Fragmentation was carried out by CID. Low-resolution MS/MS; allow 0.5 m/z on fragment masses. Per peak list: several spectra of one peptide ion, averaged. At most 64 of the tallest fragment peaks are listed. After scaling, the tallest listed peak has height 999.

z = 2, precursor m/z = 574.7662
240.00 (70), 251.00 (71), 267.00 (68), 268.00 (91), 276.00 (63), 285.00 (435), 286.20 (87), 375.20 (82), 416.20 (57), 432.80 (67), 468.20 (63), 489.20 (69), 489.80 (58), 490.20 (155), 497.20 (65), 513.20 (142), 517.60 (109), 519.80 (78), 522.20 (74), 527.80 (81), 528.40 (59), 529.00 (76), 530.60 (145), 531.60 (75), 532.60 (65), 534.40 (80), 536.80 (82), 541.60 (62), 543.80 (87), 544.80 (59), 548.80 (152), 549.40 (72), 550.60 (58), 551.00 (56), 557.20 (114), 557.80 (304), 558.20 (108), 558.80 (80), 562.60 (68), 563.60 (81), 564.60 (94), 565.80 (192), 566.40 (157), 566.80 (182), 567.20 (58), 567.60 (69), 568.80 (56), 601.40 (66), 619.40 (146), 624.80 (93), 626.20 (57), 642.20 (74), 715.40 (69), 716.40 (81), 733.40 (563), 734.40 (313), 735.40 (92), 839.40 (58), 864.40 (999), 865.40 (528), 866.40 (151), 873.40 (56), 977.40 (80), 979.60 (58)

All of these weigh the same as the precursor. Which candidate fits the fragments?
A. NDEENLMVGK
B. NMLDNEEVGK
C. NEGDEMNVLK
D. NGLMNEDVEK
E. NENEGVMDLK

NGLMNEDVEK, choice D. b and y ions with a match: 2 for A, 1 for B, 4 for C, 14 for D and 3 for E.

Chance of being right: 0.99
Labelled peaks:
276.00: y2
375.20: y3
490.20: y4
619.40: y5
733.40: y6
864.40: y7
432.80: y7²⁺
977.40: y8
285.00: b3
416.20: b4
873.40: b8
601.40: y5-H2O
715.40: y6-H2O
716.40: y6-NH3
268.00: b3-NH3
513.20: b5-NH3
642.20: b6-NH3
565.80: parent-H2O²⁺
734.40: y6 iso1
865.40: y7 iso1